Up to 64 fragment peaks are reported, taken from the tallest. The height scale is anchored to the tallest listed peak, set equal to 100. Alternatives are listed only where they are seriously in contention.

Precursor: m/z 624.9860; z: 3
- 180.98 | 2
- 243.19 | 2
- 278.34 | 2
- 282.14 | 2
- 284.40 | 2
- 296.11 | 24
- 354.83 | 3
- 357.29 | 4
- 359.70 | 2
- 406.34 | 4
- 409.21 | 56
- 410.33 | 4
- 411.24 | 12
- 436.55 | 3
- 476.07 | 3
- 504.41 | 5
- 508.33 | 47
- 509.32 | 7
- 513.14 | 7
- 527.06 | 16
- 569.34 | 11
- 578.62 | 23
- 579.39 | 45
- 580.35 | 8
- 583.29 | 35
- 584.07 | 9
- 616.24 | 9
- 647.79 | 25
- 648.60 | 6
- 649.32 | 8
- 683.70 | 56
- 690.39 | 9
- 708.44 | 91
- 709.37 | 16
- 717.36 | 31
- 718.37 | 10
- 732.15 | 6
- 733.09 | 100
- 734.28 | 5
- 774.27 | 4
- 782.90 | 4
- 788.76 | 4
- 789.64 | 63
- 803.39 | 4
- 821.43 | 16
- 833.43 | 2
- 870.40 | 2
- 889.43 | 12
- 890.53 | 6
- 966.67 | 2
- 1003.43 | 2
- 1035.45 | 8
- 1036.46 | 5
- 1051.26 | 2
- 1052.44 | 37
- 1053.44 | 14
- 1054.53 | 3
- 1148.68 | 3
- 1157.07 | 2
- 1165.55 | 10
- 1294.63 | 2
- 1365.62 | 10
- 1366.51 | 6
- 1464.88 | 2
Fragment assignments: y2 +DR[Label:13C(6)] = 296.11, y3 +L = 409.21, y4 +V = 508.33, y5 +A = 579.39, y6 +E = 708.44, y6++ = 354.83, y7 +I = 821.43, y7++ = 411.24, y10++ +GDY = 578.62, b3 +LQD = 357.29, b6 +FNV = 717.36, b7 +G = 774.27, b8 +D = 889.43, b9 +Y = 1052.44, b9++ = 527.06, b10 +I = 1165.55, b10++ = 583.29, b11 +E = 1294.63, b11++ = 647.79, b12 +A = 1365.62, b12++ = 683.70, b13++ +V = 733.09, b14++ +L = 789.64, y6-H2O = 690.39, y7-H2O = 803.39, b9-NH3 = 1035.45, y3 13C = 410.33, y4 13C = 509.32, y5 13C = 580.35, y6 13C = 709.37, b6 13C = 718.37, b8 13C = 890.53, b9-NH3 13C = 1036.46, b9 13C = 1053.44, b12 13C = 1366.51
ID: LQDFNVGDYIEAVLDR[Label:13C(6)] [0.99]
Calculated monoisotopic mass: 1871.9361 Da; Share of listed intensity explained: 88%; Bonds covered: 10 of 15; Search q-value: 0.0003; Protein match: Glycogen phosphorylase, brain form (PYGB, P11216); Protein positions: 255-270; Precursor neutral mass: 1871.936 Da; Order taken from the database: L1-D3, F4-V6, D15-R16

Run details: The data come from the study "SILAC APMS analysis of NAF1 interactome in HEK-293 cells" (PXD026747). Sample: Homo sapiens. Sample details: strain: Flp-In T-REx 293; material: cells; time: 3 h induction. For digestion, trypsin was used. Recorded on LTQ Orbitrap Elite. The fragment scans are low resolution (about ±0.5 m/z).